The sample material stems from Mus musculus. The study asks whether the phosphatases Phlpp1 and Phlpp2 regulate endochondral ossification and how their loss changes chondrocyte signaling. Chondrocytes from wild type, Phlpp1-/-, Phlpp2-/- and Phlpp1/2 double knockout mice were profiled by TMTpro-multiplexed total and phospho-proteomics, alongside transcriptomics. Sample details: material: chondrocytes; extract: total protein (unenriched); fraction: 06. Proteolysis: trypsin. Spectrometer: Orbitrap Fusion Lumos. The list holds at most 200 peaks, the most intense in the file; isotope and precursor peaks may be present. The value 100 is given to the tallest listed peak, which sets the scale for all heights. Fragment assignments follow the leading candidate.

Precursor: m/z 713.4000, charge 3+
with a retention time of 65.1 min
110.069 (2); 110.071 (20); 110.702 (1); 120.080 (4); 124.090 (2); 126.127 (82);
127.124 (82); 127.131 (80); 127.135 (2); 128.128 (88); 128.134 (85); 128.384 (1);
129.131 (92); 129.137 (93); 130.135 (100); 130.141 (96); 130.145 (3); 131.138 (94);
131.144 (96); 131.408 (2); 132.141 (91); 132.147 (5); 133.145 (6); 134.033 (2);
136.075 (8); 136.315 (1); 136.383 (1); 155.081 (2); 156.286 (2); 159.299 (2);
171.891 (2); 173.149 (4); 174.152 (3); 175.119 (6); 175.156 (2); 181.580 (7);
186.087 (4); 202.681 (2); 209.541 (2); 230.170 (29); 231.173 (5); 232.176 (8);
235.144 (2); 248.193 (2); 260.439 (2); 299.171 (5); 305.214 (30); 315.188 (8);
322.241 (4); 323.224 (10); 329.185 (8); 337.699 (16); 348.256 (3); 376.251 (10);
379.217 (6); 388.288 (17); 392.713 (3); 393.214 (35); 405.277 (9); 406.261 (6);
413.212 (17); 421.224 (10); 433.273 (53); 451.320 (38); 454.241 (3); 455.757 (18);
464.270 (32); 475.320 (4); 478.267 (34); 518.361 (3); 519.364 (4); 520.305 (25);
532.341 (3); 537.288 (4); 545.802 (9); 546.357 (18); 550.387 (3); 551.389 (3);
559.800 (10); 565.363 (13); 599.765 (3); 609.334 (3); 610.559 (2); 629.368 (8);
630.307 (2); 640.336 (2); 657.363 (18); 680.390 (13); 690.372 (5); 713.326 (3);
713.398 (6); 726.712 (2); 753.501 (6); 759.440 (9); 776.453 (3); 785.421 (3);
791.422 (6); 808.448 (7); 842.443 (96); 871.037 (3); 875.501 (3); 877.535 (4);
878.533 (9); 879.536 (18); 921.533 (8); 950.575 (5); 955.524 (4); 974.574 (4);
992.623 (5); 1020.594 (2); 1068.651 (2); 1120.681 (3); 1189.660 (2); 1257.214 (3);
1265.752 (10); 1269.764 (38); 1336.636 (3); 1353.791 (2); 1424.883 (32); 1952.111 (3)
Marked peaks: {"451.32": "y1", "565.36": "y2", "680.39": "y3", "808.45": "y4", "921.53": "y5", "1020.59": "y6", "406.26": "b1", "520.31": "b2", "657.36": "b3", "329.19": "b3++", "785.42": "b4", "393.21": "b4++", "842.44": "b5", "955.52": "b6", "478.27": "b6++", "559.80": "b7++", "609.33": "b8++", "791.42": "y4-NH3", "640.34": "b3-NH3", "413.21": "b5-NH3++", "629.37": "a3", "713.40": "p+++", "186.09": "internal QG", "299.17": "internal QGI", "110.07": "Imm-H", "136.08": "Imm-Y", "305.21": "intact tag", "126.13": "reporter", "127.12": "reporter", "127.13": "reporter", "127.14": "reporter", "128.13": "reporter", "128.13": "reporter", "129.13": "reporter", "129.14": "reporter", "130.14": "reporter", "130.14": "reporter", "130.15": "reporter", "131.14": "reporter", "131.14": "reporter", "132.14": "reporter", "132.15": "reporter", "133.15": "reporter"}
Likeliest peptide: [+304.2071]-TNHQGIYVLQDNK[+304.2071]
P(correct): 99%
Calculated monoisotopic mass: 2137.1777 Da; Mass error: +0.2 ppm; Intensity explained: 74%; Backbone bonds with an ion: 12 of 12; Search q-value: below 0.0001; Protein's organism: Mus musculus; Neutral mass: 2137.178 Da; Order not shown by the fragments: none